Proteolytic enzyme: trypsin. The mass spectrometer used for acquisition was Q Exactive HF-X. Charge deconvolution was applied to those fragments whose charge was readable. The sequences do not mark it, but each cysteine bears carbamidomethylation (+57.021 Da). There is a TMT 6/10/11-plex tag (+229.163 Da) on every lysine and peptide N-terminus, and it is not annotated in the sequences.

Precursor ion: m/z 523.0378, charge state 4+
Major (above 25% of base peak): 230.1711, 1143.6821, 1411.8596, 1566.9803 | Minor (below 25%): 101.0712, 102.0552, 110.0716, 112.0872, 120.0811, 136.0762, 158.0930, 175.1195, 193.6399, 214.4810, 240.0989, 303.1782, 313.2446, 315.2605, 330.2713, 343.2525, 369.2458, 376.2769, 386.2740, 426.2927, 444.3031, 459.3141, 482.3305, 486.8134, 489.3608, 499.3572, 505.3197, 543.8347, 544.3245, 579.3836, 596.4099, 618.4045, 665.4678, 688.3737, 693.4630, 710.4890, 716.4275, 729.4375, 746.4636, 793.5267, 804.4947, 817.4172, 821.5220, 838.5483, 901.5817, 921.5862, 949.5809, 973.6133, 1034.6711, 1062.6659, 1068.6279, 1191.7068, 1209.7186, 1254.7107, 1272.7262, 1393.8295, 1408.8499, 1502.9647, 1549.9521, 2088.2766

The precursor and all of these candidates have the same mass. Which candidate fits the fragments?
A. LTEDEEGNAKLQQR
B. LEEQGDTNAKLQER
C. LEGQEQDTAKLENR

Pick A, LTEDEEGNAKLQQR.

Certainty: 99%
Peak labels:
y1 175.1195
y2 303.1782
y4 544.3245
y5 901.5817
y6++ 486.8134
y7++ 543.8347
y8 1143.6821
y9 1272.7262
b1 343.2525
b2 444.3031
b4 688.3737
b5 817.4172
y1-NH3 158.0930
y9-H2O 1254.7107
b2-H2O 426.2927
a1 315.2605
immonium Q 101.0712
immonium E 102.0552
immonium R-NH3 112.0872
whole tag 230.1711